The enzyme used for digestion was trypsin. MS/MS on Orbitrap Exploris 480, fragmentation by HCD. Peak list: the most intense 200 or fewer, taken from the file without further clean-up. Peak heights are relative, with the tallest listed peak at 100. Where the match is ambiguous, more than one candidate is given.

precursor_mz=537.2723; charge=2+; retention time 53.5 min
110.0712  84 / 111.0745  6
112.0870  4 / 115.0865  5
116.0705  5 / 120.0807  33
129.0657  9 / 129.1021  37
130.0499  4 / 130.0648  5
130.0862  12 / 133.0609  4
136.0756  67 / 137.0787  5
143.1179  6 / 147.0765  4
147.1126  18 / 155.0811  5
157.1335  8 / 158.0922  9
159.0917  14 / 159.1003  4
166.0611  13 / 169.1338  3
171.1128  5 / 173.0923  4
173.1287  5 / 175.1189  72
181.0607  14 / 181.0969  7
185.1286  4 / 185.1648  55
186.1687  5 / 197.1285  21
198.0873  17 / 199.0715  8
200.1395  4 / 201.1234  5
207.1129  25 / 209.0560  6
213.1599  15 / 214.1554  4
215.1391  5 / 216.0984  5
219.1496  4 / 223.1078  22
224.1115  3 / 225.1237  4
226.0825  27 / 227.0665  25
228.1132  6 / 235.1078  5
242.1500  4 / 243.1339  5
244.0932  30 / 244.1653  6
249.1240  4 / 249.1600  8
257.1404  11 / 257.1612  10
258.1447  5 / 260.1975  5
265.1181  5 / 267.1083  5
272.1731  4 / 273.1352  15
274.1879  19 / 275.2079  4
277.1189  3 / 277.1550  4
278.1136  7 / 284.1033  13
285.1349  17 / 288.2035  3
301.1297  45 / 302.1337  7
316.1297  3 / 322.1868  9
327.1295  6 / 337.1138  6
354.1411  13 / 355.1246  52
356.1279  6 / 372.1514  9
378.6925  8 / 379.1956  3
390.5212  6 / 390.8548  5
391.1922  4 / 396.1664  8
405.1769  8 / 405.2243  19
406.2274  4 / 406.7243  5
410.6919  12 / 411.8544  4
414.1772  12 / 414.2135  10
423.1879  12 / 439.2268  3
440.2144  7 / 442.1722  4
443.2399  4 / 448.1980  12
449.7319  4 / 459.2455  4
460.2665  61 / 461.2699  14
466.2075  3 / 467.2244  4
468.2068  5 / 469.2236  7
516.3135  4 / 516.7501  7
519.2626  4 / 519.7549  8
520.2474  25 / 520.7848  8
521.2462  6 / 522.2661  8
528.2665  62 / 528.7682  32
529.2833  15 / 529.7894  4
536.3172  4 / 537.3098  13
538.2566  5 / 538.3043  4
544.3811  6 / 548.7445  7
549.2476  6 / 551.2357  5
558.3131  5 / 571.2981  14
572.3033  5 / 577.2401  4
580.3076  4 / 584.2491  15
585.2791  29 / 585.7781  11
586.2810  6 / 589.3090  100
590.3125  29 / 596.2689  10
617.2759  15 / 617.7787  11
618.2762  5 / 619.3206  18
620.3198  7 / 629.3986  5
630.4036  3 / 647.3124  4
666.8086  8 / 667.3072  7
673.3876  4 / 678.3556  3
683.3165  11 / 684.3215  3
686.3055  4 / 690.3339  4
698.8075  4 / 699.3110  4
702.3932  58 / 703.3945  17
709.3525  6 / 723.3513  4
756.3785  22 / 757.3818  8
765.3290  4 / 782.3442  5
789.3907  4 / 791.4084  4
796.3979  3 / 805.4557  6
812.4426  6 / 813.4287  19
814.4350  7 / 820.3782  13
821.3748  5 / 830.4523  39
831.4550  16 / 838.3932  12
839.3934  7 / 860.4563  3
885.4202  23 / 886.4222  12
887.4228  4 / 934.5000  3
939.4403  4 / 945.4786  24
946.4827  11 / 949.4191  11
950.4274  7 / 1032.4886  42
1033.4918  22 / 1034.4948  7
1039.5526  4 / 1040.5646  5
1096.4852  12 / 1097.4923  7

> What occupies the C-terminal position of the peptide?
Arginine (R)

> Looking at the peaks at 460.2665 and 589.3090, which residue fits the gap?
Observed difference: 129.0425. Matching residue: glutamate (E). Residue mass: 129.0426.

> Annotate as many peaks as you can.
  175.1189 y1 +R
  274.1879 y2 +V
  460.2665 y3 +W
  589.3090 y4 +E
  702.3932 y5 +I
  830.4523 y6 +Q
  945.4786 y7 +D
  244.0932 b2 +QD
  372.1514 b3 +Q
  158.0922 y1-17
  257.1612 y2-17
  443.2399 y3-17
  571.2981 y4-18
  812.4426 y6-18
  813.4287 y6-17
  406.7243 y6-18(2+)
  226.0825 b2-18
  227.0665 b2-17
  354.1411 b3-18
  355.1246 b3-17
  467.2244 b4-18
  468.2068 b4-17
  596.2689 b5-18
  782.3442 b6-18
  216.0984 a2
  528.2665 precursor-18(2+)
  112.0870 Imm-R-17
  159.0917 Imm-W
  356.1279 b3-17 isotope
  461.2699 y3 isotope
  528.7682 precursor-18(2+) isotope
  572.3033 y4-18 isotope
  590.3125 y4 isotope
  703.3945 y5 isotope
  814.4350 y6-17 isotope
  831.4550 y6 isotope
  946.4827 y7 isotope

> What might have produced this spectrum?
QDQIEWVR
Assignment confidence: confident
Alternatives: -
Another precursor seems to contribute: VLYHFEHVDM[Oxidation]FR [z=3] - b2 213.1599, y2 322.1868, y3 469.2236, y4 584.2491, y5 683.3165, b6 789.3907, y6 820.3782, y7 949.4191, y8 1096.4852